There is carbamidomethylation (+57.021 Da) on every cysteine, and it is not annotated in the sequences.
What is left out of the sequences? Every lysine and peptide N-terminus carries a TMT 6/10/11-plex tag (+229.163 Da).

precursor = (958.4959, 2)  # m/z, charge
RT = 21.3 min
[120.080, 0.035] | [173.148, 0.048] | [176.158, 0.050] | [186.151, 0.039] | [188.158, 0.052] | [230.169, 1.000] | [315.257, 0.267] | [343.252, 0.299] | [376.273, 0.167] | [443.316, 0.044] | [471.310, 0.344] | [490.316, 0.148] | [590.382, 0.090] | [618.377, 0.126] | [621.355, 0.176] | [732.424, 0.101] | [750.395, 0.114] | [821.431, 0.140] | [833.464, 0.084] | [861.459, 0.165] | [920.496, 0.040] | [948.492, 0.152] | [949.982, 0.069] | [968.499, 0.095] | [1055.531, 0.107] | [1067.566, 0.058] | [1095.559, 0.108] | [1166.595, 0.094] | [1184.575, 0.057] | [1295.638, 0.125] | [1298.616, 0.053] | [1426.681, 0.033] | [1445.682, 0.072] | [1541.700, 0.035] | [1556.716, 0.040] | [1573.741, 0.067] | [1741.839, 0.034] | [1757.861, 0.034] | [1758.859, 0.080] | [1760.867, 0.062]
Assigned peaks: 376.27 y1 +K; 490.32 y2 +N; 621.36 y3 +M; 750.40 y4 +E; 821.43 y5 +A; 968.50 y6 +F; 1055.53 y7 +S; 1184.58 y8 +E; 1298.62 y9 +N; 1445.68 y10 +F; 1573.74 y11 +Q; 343.25 b1 +I; 471.31 b2 +Q; 618.38 b3 +F; 732.42 b4 +N; 861.46 b5 +E; 948.49 b6 +S; 1095.56 b7 +F; 1166.60 b8 +A; 1295.64 b9 +E; 1426.68 b10 +M; 1556.72 y11-NH3; 315.26 a1; 443.32 a2; 590.38 a3; 833.46 a5; 920.50 a6; 1067.57 a7; 949.98 parent-NH3^2; 120.08 immonium F; 230.17 whole tag
ID: IQFNESFAEMNK, confident, 99%
Modified residues: only the fixed ones
Chemical formula: C80[13C]8H136N18[15N]2O25S
Precursor error: -7.5 ppm
Neutral mass: 1914.977 Da
Residues the ladder does not order: none

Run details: Protein cleavage by trypsin. Dissociation method: HCD.